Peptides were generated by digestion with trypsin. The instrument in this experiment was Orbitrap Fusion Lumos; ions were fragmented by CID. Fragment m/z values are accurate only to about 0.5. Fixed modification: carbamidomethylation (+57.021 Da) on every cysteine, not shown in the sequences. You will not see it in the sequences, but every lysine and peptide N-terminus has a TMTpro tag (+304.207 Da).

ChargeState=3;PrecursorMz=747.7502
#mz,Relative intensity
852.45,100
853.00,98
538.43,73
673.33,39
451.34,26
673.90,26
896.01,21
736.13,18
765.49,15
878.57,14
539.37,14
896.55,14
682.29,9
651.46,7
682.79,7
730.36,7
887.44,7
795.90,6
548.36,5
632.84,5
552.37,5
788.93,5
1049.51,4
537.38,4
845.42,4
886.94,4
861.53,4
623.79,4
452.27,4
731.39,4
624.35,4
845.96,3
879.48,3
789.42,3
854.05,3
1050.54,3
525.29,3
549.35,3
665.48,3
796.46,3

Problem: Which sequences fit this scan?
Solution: EINDCIGGTVLNISK
Confidence in the match: very strong

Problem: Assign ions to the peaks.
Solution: 451.34 -> y1+; 452.27 -> y1+ isotope; 538.43 -> y2+; 539.37 -> y2+ isotope; 623.79 -> b9-H2O++; 632.84 -> b9++; 651.46 -> y3+; 673.33 -> b10-H2O++; 682.29 -> b10++; 765.49 -> y4+; 795.90 -> b12++; 852.45 -> b13++; 861.53 -> y5-NH3+; 878.57 -> y5+; 879.48 -> y5+ isotope; 886.94 -> b14-H2O++; 1049.51 -> b6+; 1050.54 -> b6+ isotope

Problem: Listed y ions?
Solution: y1, y2, y3, y4 and y5.

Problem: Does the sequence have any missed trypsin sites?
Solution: Count: 0.

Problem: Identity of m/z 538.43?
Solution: mz=538.43; ion=y2+; description=the last 2 residues (SK), charge 1+

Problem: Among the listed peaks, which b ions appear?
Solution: b6, b9, b10, b12 and b13.